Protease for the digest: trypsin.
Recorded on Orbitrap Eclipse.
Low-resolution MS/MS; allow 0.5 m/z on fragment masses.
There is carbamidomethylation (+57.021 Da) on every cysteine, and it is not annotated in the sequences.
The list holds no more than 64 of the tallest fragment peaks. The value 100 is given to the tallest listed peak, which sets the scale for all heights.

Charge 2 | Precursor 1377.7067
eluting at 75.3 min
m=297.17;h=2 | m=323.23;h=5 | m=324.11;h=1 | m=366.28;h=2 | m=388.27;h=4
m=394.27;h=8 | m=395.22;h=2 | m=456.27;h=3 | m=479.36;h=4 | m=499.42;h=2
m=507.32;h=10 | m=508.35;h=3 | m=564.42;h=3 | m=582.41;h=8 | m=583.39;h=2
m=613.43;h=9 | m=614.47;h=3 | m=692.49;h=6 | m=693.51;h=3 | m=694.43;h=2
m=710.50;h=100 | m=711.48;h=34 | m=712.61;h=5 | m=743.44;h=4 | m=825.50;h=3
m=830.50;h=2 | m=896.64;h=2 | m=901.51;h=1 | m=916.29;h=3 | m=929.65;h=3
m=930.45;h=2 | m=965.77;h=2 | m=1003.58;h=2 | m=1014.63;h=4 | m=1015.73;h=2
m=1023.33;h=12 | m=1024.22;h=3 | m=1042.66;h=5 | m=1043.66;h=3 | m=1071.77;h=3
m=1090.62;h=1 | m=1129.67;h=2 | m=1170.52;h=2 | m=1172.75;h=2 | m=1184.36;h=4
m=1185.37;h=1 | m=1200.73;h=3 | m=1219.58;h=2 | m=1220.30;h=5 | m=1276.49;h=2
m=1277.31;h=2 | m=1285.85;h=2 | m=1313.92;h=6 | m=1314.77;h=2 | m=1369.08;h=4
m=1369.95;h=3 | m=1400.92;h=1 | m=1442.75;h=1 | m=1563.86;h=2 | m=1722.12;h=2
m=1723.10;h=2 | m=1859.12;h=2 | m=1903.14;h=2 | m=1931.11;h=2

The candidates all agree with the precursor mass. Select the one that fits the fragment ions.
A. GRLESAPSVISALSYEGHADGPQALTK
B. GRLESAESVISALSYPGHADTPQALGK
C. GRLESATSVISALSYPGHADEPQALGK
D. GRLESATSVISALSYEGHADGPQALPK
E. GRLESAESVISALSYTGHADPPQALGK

Answer: E
The b and y ion matches total 7 for A, 17 for B, 12 for C, 16 for D and 24 for E.

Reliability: 99%
Matched peaks: 388.27 -> y4 | 456.27 -> b4 | 499.42 -> y5-NH3 | 613.43 -> y6 | 692.49 -> y7-H2O | 710.50 -> y7 | 711.48 -> y7 13C | 743.44 -> b7 | 825.50 -> y8 | 830.50 -> b8 | 896.64 -> y9 | 929.65 -> b9 | 930.45 -> b9 13C | 965.77 -> b19²⁺ | 1014.63 -> a10 | 1023.33 -> b20²⁺ | 1042.66 -> b10 | 1043.66 -> b10 13C | 1090.62 -> y11 | 1129.67 -> b11 | 1172.75 -> a12 | 1184.36 -> b23²⁺ | 1200.73 -> b12 | 1285.85 -> a13 | 1313.92 -> b13 | 1314.77 -> b13 13C | 1400.92 -> b14 | 1563.86 -> b15